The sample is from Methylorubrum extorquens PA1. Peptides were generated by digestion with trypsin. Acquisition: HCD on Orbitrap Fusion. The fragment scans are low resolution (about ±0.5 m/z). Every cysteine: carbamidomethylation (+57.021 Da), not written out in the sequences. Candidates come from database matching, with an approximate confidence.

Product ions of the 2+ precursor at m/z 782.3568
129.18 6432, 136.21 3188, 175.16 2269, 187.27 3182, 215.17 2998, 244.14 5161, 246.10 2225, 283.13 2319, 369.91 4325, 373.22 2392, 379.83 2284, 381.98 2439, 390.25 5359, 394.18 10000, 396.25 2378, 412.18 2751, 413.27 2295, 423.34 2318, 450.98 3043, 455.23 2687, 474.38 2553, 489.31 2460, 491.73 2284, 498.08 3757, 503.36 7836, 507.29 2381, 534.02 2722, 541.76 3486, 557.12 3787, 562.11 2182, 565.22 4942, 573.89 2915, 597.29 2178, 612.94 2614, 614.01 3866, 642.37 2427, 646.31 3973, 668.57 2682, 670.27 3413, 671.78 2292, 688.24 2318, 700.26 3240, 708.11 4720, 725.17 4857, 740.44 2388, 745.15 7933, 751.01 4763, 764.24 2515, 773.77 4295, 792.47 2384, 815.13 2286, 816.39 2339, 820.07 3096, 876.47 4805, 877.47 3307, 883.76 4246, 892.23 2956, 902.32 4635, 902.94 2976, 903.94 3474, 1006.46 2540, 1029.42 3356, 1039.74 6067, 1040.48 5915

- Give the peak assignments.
  y1 +R (175.16), y2 +A (246.10), y4 +SG (390.25), y7 +MSH (745.15), y8 +M (876.47), y9 +Y (1039.74), b4 (412.18), b6 +IY (688.24), y6-17 (597.29), b4-18 (394.18), b5-18 (507.29), b6-18 (670.27), y4-17 or y7^2 (373.22), precursor-18^2 (773.77), imm Y (136.21), y8 iso1 (877.47)

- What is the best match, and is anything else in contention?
  (pyro)-QVNSIYMMSHSGAR, 0.99

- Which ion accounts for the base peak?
  Identity of m/z 394.18: b4-18 - the first 4 residues (QVNS), charge 1+ after loss of water.

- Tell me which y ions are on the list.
  y1, y2, y4, y7, y8 and y9.